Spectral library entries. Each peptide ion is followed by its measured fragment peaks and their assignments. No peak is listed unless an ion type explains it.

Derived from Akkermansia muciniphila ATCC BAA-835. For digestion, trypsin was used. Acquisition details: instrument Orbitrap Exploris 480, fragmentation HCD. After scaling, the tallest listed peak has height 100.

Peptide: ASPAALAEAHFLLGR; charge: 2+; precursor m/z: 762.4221
683.386 : 100 "y13++"
1013.553 : 83 "y9+"
1126.636 : 55 "y10+"
942.516 : 45 "y8+"
813.474 : 32 "y7+"
742.436 : 30 "y6+"
1197.674 : 30 "y11+"
240.134 : 27 "PAA internal"
398.203 : 24 "b5+"
599.342 : 19 "y11++"
605.379 : 16 "y5+"
169.097 : 15 "PA internal"
327.166 : 15 "b4+"
175.119 : 15 "y1+"
1268.710 : 14 "y12+"
563.822 : 12 "y10++"
726.901 : 12 "y14++"
511.288 : 11 "b6+"
232.140 : 10 "y2+"
238.119 : 10 "b3-H2O+"
353.221 : 10 "PAAL internal"
458.309 : 9 "y4+"
345.226 : 8 "y3+"
634.861 : 8 "y12++"
Estimated confidence: 99%

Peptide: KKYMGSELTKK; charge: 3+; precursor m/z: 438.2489
129.102 : 100 "b2++"
147.113 : 44 "y1+"
130.086 : 26 "y1-NH3+"
104.053 : 15 "immonium M"
762.428 : 13 "y7+"
432.575 : 12 "parent-NH3+++"
489.341 : 10 "y4+"
376.258 : 9 "y3+"
Estimated confidence: 99%

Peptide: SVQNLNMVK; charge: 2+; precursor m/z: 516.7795
159.113 : 100 "a2+"
846.450 : 44 "y7+"
718.392 : 29 "y6+"
829.425 : 27 "y7-NH3+"
187.108 : 18 "b2+"
491.266 : 16 "y4+"
101.071 : 16 "immonium Q"
147.113 : 14 "y1+"
604.349 : 13 "y5+"
377.222 : 8 "y3+"
246.181 : 7 "y2+"
129.102 : 7 "y1-H2O+"
228.134 : 6 "VQ internal"
130.086 : 5 "y1-NH3+"
243.108 : 4 "QN internal"
423.727 : 4 "y7++"
470.237 : 4 "QNLN internal"
701.365 : 3 "y6-NH3+"
342.178 : 3 "VQN internal"
315.168 : 3 "b3+"
Estimated confidence: 99%